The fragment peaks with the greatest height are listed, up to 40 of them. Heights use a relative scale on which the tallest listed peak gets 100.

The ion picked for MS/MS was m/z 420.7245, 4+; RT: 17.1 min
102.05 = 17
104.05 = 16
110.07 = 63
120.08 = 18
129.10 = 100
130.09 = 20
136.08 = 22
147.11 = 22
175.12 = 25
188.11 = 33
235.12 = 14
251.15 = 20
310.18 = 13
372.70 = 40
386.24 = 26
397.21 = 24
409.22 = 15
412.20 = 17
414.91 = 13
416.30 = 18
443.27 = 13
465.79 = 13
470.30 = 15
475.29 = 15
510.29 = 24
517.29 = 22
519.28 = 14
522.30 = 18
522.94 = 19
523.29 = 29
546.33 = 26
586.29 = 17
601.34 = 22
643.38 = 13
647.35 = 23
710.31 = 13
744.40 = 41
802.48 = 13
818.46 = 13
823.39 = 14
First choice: LHKDEEALPHISYK
Reliability: confident
Also possible: -
Mass error: +0.6 ppm
Bonds covered: 9 of 13
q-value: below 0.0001
Protein: Binding-protein-dependent transport systems inner membrane component (Amuc_1854, B2UN57)
Assignments: 102.05 Imm-E, 110.07 Imm-H, 129.10 y1-H2O, 130.09 y1-NH3, 136.08 Imm-Y, 147.11 y1, 251.15 b2, 310.18 y2, 372.70 y6++, 397.21 y3, 412.20 b7++, 510.29 y4, 522.94 y13+++, 647.35 y5, 744.40 y6, 823.39 b7

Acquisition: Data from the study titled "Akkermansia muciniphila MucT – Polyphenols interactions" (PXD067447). The sample is from Akkermansia muciniphila ATCC BAA-835. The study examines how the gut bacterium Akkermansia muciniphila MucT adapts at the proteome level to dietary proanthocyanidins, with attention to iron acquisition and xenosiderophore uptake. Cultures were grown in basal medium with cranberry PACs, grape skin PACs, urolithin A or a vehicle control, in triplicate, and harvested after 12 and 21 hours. Experimental condition: strain: MucT (ATCC BAA-835); material: cells; medium: basal medium; treatment: vehicle control; time: 12 h. The digest was prepared with trypsin. Precursors were fragmented using HCD; instrument: Orbitrap Exploris 480.